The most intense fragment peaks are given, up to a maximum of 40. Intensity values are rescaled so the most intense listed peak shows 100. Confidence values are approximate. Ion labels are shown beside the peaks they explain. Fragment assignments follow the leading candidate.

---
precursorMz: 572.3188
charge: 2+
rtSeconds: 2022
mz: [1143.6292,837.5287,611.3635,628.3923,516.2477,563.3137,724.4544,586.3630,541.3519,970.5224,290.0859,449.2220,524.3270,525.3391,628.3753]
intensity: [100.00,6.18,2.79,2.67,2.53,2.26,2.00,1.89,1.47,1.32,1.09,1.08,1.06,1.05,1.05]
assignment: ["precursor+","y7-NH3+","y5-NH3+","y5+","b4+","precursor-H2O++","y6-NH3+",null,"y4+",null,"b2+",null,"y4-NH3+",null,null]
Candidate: C[+57.0215]ELISPIRR
Confidence in the match: very likely
Calculated mass: 1142.6230 Da; Precursor error: +0.0 ppm; Explained intensity: 95%; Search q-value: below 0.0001; Protein's organism: Flavobacterium johnsoniae; Precursor neutral mass: 1142.623 Da; Stretches of unproven order: C1-E2, P6-R9

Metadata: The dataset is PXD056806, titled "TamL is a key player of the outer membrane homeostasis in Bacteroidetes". Species: Flavobacterium johnsoniae. Digestion enzyme: trypsin. Source instrument: timsTOF Pro.